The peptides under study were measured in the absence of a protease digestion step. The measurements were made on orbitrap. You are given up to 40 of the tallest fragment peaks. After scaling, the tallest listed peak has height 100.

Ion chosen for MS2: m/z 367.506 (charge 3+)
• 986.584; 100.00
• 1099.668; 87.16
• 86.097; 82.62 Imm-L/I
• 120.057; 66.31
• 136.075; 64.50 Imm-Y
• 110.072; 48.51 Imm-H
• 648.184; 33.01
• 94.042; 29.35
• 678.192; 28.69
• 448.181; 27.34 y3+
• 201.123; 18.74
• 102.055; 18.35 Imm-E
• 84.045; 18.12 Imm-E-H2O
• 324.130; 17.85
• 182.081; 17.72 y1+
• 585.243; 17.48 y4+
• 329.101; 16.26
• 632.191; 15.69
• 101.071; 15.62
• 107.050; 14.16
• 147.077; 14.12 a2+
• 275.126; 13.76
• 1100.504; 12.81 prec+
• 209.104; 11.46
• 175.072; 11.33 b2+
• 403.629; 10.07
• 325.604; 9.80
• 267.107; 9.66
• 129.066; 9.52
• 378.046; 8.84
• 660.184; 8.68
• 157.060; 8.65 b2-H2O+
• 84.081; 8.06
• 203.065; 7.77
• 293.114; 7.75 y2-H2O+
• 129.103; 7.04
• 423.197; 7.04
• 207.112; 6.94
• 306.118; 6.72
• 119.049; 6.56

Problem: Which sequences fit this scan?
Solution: SSDLLHHEY - 99%

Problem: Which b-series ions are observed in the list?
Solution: b2.